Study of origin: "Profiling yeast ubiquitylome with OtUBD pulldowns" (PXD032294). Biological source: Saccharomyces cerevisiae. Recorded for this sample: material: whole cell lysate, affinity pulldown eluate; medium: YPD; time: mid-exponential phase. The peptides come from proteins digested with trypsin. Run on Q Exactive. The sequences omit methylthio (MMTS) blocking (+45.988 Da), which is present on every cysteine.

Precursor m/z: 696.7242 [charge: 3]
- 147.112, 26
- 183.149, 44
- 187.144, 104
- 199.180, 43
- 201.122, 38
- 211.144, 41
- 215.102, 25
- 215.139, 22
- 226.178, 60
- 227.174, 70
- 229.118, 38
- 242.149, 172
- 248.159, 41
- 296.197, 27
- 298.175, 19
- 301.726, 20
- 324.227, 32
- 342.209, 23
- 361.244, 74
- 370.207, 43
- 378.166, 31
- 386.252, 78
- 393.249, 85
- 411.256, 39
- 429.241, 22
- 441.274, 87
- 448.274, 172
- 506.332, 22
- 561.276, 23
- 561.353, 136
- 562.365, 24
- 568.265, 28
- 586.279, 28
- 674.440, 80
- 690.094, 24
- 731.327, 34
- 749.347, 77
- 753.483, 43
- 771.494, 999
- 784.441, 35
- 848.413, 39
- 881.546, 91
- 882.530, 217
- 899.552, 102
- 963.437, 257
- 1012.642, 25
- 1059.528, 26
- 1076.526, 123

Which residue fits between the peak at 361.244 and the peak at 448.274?
The peaks are 87.030 apart, matching serine (S) with residue mass 87.032.

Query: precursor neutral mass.
Using (m/z − 1.00728) × 3, the mass is 2087.151 Da.

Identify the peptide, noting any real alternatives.
AGLQSEYVDLLQPLLSLTK (99%)

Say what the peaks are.
y1 = 147.112, y2 = 248.159, y3 = 361.244, y4 = 448.274, y5 = 561.353, y6 = 674.440, y7 = 771.494, y7 2+ = 386.252, y8 = 899.552, y9 = 1012.642, b3 = 242.149, b4 = 370.207, b6 = 586.279, b7 = 749.347, b8 = 848.413, b9 = 963.437, b10 = 1076.526, y7-H2O = 753.483, y8-H2O = 881.546, y8-NH3 = 882.530, y8-H2O 2+ = 441.274, b6-H2O = 568.265, b7-H2O = 731.327, PL-CO internal = 183.149, LT-CO internal = 187.144, LL-CO internal = 199.180, LS internal = 201.122, PL internal = 211.144, VD internal = 215.102, LT internal = 215.139, LL internal = 227.174, DL internal = 229.118, PLL internal = 324.227, YVD internal = 378.166, PLLS internal = 411.256

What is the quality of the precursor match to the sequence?
Calculated m/z 696.7244 implies an error of -0.3 ppm.

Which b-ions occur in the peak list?
b3, b4, b6, b7, b8, b9 and b10.

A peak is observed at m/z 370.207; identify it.
m/z 370.207 is identified as b4, representing the first 4 residues (AGLQ), charge 1+.